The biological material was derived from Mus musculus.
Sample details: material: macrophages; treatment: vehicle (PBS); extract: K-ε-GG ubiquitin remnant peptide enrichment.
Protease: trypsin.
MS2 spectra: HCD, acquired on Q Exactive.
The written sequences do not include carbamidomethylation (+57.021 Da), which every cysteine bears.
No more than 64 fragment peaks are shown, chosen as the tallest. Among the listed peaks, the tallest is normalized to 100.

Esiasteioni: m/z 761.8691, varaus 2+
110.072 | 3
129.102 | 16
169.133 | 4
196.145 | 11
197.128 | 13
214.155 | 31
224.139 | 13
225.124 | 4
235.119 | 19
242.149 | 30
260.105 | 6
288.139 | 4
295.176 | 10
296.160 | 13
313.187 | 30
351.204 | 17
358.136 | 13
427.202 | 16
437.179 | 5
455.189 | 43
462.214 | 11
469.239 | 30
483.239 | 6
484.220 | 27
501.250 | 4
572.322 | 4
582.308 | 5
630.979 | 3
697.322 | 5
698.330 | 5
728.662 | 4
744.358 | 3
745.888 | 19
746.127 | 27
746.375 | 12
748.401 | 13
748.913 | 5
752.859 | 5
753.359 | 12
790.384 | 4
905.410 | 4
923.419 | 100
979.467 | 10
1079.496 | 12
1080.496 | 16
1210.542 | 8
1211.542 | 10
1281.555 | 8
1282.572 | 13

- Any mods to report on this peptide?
  Yes, it carries a diglycine remnant of ubiquitin on K9.

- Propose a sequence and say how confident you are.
  QLAMGVPEK(gg)PHSD
ID confidence: high, 99%

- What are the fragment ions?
  immonium H = 110.072; int. VP-28 = 169.133; int. VP = 197.128; a2 = 214.155; b2-18 = 224.139; b2-17 = 225.124; int. PH = 235.119; b2 = 242.149; int. AMG = 260.105; int. MGV = 288.139; b3-18 = 295.176; b3-17 = 296.160; b3 = 313.187; y3 = 358.136; b4-17 = 427.202; y4-18 = 437.179; y4 = 455.189; y7^2+ = 462.214; int. PEK(gg) = 469.239; b5-18 = 483.239; b5-17 = 484.220; b5 = 501.250; b6-18 = 582.308; y5 = 697.322; p-18^2+ = 752.859; p-17^2+ = 753.359; int. PEK(gg)PHS = 790.384; y7-18 = 905.410; y7 = 923.419; y9 = 1079.496; y9 13C = 1080.496; y10 = 1210.542; y10 13C = 1211.542

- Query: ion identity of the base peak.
  At m/z 923.419 the ion is y7, which denotes the last 7 residues (PEKPHSD), charge 1+.